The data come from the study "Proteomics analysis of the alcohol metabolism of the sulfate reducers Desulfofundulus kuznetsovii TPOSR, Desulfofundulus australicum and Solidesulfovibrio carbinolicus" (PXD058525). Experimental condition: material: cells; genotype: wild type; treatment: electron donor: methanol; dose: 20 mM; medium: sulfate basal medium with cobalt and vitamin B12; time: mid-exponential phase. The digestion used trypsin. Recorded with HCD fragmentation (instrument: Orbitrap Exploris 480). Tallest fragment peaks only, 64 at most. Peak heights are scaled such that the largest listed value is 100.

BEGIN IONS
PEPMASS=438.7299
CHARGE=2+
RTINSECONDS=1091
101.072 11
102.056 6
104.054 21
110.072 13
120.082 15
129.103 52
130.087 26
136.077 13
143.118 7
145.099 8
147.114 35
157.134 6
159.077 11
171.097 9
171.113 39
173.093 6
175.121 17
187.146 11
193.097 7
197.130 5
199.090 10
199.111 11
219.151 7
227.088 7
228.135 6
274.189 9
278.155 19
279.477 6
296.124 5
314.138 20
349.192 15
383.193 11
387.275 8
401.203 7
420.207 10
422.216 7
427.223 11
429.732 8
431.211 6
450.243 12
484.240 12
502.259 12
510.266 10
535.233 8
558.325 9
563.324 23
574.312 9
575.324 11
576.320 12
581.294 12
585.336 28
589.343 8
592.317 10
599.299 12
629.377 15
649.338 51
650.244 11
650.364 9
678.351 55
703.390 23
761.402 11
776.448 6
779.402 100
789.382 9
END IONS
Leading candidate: PTDLTAMK, almost certain, 99%
Calculated monoisotopic mass: 875.4423 Da | Matched intensity: 53% | Bond coverage: 7 of 7 | Protein match: Phosphoserine phosphatase (serB, A0A4P6HI37) | Protein positions: 159-166 | Peptide ends: one end was not made by the enzyme | Order not shown by the fragments: none
Interpreted peaks: 779.40 is y7; 678.35 is y6; 129.10 is y1-H2O; 171.11 is a2; 147.11 is y1; 130.09 is y1-NH3; 563.32 is y5; 104.05 is immonium M; 314.14 is b3; 278.16 is y2; 349.19 is y3; 599.30 is b6; 450.24 is y4; 581.29 is b6-H2O; 199.11 is b2; 427.22 is b4; 761.40 is y7-H2O; 510.27 is b5-H2O; 145.10 is internal TA-CO; 429.73 is precursor-H2O++; 401.20 is internal DLTA; 173.09 is internal TA; 296.12 is b3-H2O